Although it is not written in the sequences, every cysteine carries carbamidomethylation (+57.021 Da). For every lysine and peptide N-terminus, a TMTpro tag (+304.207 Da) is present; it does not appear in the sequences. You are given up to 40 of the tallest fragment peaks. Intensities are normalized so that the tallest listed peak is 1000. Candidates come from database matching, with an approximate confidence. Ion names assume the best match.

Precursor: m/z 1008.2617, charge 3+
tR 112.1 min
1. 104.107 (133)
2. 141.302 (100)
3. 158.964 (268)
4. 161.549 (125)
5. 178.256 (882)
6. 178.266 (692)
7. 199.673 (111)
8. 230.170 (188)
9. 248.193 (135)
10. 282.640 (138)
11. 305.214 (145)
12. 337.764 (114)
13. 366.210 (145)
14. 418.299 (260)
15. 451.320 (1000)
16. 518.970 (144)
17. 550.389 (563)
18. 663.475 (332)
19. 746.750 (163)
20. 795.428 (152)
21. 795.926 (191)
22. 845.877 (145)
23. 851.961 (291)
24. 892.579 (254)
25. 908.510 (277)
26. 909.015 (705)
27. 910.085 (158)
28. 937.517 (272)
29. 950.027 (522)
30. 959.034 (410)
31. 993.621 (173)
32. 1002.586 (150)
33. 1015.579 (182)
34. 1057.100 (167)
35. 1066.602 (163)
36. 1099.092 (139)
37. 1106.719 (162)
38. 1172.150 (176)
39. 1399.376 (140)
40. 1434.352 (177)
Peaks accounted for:
y1 451.320
y2 550.389
y3 663.475
y5 892.579
y6 993.621
y7 1106.719
b1 418.299
b11^2 795.428
b12^2 851.961
b13^2 908.510
b14^2 959.034
b15^2 1015.579
b14-18^2 950.027
b16-18^2 1057.100
b18-17^2 1172.150
prec-17^3 1002.586
whole tag 305.214
b11^2 M+1 795.926
Call: LQELNRVESESLLTLTTQLVK
Confidence in the match: 0.99
Elemental formula: C121[13C]14H234N30[15N]4O42
Calculated mass: 3021.7571 Da
Error: +2.0 ppm
Matched intensity: 51%
Bonds covered: 10 of 20
Protein match: Small ribosomal subunit protein mS27 (Mrps27, Q8BK72)
Organism: Mus musculus
Measured neutral mass: 3021.763 Da
Residues whose order the peaks leave open: Q2-S11, T17-Q18

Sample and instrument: The sample was taken from Mus musculus. The sample: material: heart. Digestion: trypsin. Instrument used: Orbitrap Fusion Lumos. Fragmentation used: HCD.